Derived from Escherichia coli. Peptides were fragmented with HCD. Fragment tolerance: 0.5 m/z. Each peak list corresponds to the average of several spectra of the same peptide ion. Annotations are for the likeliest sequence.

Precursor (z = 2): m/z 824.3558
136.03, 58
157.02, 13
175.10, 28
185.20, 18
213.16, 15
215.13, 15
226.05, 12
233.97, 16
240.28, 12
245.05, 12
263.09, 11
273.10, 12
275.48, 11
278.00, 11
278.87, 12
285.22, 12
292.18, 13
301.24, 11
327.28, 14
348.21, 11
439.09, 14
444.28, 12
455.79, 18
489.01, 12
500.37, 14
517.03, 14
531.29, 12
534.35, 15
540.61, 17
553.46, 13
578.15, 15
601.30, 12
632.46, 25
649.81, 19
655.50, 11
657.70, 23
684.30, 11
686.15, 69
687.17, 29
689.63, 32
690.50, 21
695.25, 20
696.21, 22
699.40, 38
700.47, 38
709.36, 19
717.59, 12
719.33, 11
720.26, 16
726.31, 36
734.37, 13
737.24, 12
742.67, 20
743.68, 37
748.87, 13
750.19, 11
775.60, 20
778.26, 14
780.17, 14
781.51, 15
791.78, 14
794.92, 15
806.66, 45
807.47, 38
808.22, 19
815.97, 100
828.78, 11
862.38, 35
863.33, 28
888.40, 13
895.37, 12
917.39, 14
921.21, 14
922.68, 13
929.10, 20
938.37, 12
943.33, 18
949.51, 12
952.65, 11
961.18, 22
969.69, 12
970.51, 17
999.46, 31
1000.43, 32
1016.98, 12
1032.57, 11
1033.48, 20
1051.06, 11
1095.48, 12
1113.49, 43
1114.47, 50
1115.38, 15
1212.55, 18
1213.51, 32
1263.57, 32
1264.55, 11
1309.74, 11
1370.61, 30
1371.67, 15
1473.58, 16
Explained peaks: 175.10: y1+ +R; 439.09: y3+ +C(mmts)D; 699.40: y5+ +FL; 862.38: y6+ +Y; 999.46: y7+ +H; 500.37: y7++; 1113.49: y8+ +N; 1212.55: y9+ +V; 1370.61: y11+ +GT; 686.15: y11++; 278.00: b2+ +YN; 949.51: b8+; 1473.58: b12+; 273.10: y2-NH3+; 1095.48: y8-H2O+; 1371.67: y11+ 13C
ID: YNGTVNHYFLC(mmts)DR - almost certain, 99%
Calculated monoisotopic mass: 1646.6970 Da
Explained intensity: 20%
Cleavages seen: 8 of 12
Residues whose order the peaks leave open: Y1-N2, G3-T4, F9-L10, C11-D12